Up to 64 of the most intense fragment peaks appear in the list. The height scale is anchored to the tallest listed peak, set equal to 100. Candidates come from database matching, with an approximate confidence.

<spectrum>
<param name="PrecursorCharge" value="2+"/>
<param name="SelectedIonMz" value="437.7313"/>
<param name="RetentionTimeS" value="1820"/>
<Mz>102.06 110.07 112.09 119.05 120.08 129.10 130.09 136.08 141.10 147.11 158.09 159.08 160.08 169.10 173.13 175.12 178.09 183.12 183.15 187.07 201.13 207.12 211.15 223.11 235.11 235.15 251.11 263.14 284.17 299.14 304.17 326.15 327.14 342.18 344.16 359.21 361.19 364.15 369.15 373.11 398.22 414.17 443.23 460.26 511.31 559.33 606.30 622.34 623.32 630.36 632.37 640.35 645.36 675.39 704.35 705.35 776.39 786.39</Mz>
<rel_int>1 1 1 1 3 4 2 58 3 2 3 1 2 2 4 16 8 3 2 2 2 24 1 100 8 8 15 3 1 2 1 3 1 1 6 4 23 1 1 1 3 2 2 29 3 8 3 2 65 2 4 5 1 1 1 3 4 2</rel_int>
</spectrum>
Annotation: 147.11 is y1 +K; 284.17 is y2 +H; 398.22 is y4 +GG; 511.31 is y5 +I; 640.35 is y6 +E; 235.11 is b2 +SF; 364.15 is b3 +E; 129.10 is y1-H2O; 130.09 is y1-NH3; 622.34 is y6-H2O; 623.32 is y6-NH3; 207.12 is a2; 102.06 is immonium E; 110.07 is immonium H; 120.08 is immonium F
Suggested sequence: SFEIGGHK
Match confidence: 0.99
Also possible: nothing close
PTMs: none
Monoisotopic mass: 873.4345 Da
Error: +15.5 ppm
Share of listed intensity explained: 27%
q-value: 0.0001
Measured neutral mass: 873.448 Da
Residues the ladder does not order: S1-F2
Likely interfering peptide: SYYVGER (2+, m/z 437.21): 175.12 is y1; 251.11 is b2; 304.17 is y2; 361.19 is y3; 414.17 is b3; 460.26 is y4; 786.39 is y6

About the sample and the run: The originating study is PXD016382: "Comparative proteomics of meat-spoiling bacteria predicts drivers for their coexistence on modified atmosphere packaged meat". The sample: material: bacterial cells; medium: meat simulation medium; time: exponential growth phase. Digestion was done with trypsin. Spectra were acquired by HCD fragmentation; the instrument was Q Exactive HF-X.